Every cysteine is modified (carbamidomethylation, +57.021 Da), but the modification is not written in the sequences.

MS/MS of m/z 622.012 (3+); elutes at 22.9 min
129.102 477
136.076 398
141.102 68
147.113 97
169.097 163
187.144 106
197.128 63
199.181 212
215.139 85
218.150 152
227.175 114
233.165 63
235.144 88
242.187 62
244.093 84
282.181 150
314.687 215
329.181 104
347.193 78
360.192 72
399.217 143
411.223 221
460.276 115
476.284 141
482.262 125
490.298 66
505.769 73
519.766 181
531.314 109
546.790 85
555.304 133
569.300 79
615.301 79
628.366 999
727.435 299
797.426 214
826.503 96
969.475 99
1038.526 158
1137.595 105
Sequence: LKDKYFNEVVPALQ(deam)AK
P(correct): 99%
Chemical formula: C87H138N20O25; Monoisotopic mass: 1863.0142 Da; Matched intensity: 72%; Cleavages seen: 9 of 15; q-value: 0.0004; Protein: Large ribosomal subunit protein uL5 (rplE, A3DJI4); Protein positions: 6-21; Measured neutral mass: 1863.014 Da
Matched peaks: 129.10 y(1)-H2O | 136.08 imm(Y) | 141.10 PA-CO internal | 147.11 y(1) | 169.10 PA internal | 197.13 VP internal | 218.15 y(2) | 242.19 b(2) | 244.09 NE internal | 282.18 PAL internal | 314.69 y(6)²⁺ | 329.18 y(3)-H2O | 347.19 y(3) | 411.22 PALQ(deam) internal | 460.28 y(4) | 482.26 PALQ(deam)A internal | 519.77 b(8)²⁺ | 531.31 y(5) | 569.30 b(9)²⁺ | 628.37 y(6) | 727.44 y(7) | 826.50 y(8) | 1038.53 b(8) | 1137.60 b(9)

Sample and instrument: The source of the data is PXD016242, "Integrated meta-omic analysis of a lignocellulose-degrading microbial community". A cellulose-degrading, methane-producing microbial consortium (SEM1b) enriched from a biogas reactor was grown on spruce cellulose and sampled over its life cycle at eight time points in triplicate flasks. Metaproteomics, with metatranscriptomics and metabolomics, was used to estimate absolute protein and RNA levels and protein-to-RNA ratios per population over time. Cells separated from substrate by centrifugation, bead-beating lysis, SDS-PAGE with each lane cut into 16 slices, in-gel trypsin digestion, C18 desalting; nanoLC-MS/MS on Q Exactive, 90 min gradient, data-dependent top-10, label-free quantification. Sample conditions: organism: SEM1b microbial consortium (Ruminiclostridium thermocellum, Coprothermobacter proteolyticus, Methanothermobacter thermautotrophicus and others); material: cells from culture; medium: spruce cellulose medium; time: 13 h. The proteins had been digested by trypsin. Instrument = Q Exactive; fragmentation = HCD.